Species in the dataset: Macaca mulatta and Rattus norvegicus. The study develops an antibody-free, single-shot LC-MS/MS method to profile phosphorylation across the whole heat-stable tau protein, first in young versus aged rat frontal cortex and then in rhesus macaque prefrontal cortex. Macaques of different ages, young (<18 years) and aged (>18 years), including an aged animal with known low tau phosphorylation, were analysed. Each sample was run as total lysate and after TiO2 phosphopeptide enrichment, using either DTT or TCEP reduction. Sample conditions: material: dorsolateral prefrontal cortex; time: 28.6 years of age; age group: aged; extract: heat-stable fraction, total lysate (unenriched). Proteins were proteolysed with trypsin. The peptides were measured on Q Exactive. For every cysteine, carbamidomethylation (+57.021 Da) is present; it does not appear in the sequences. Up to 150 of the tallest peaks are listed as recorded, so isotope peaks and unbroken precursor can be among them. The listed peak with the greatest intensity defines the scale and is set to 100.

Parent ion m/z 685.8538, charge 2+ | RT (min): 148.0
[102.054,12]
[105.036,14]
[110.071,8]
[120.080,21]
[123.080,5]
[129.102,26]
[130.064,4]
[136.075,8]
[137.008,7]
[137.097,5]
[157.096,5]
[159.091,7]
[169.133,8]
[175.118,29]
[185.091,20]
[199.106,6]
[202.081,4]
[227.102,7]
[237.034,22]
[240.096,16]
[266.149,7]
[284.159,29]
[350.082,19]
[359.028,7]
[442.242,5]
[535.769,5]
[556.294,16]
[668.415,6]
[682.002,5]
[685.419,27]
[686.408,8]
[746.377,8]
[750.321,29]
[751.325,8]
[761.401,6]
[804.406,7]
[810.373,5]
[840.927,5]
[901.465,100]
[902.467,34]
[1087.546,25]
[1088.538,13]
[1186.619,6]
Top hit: SPVWPTFPFHR
Certainty: 0.99
Molecular formula: C68H91N17O14 | Share of listed intensity explained: 53% | Bond coverage: 6 of 10 | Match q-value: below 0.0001
Marked peaks:
110.071 imm. H
120.080 imm. F
157.096 a2
159.091 imm. W
175.118 y1
185.091 b2
199.106 internal-PT
266.149 b3-H2O
284.159 b3
535.769 y8-NH3^2+
556.294 y4
804.406 y6
901.465 y7
902.467 y7 isotope
1087.546 y8
1186.619 y9